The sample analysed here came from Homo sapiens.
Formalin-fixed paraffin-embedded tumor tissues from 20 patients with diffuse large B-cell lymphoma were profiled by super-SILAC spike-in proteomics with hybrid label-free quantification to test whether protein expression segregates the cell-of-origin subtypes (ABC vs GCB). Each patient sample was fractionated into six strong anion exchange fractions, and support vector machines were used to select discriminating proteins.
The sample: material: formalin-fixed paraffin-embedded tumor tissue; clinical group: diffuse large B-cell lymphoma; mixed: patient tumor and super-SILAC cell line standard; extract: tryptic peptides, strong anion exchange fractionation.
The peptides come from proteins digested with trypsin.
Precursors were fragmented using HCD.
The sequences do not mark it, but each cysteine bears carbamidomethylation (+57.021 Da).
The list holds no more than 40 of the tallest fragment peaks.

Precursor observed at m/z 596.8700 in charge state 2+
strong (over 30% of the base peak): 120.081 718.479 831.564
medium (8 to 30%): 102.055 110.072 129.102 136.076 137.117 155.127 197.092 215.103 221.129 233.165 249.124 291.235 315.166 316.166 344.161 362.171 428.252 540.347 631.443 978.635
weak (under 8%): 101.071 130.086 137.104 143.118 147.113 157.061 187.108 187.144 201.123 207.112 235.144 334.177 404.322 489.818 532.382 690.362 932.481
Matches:
- LTFLRSLKSK (prob. 60%)
Neutral mass: 1191.725 Da
Assignments: [(120.081, "immonium F"), (129.102, "y1-H2O"), (147.113, "y1"), (489.818, "y8(2+)"), (130.086, "y1-NH3"), (187.144, "a2")]